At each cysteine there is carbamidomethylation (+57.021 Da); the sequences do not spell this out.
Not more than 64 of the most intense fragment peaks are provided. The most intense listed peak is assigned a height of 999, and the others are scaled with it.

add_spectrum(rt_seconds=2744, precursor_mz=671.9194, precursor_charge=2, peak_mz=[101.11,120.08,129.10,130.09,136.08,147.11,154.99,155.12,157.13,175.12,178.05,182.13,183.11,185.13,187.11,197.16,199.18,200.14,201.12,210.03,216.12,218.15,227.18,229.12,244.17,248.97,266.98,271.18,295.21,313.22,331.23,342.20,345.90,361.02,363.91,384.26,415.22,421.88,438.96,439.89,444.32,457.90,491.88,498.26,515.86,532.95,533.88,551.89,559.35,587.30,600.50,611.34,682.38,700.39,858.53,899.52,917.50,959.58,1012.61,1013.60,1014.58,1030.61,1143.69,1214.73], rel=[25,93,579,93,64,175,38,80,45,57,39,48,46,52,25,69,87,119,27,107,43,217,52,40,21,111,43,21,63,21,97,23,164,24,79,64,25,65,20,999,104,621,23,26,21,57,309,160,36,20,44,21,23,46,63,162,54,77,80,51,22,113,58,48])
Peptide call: KALATSVLDILAK (99%)
Calculated monoisotopic mass: 1341.8232 Da
Precursor mass error: +0.8 ppm
Observed mass: 1341.824 Da
Interpreted peaks:
mz,ion
147.11,y1
218.15,y2
331.23,y3
444.32,y4
559.35,y5
858.53,y8
959.58,y9
1030.61,y10
1143.69,y11
1214.73,y12
200.14,b2
313.22,b3
384.26,b4
899.52,b9
1012.61,b10
129.10,y1-18
130.09,y1-17
201.12,y2-17
1013.60,y10-17
182.13,b2-18
183.11,b2-17
295.21,b3-18
101.11,a1
342.20,LDI internal
415.22,SVLD internal

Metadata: Sampled organism(s): Homo sapiens. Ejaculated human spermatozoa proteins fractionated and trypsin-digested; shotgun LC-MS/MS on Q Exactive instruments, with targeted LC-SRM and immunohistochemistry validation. Sample details: material: ejaculated spermatozoa. Peptides were produced with trypsin as the protease. Note that fragmentation was by HCD.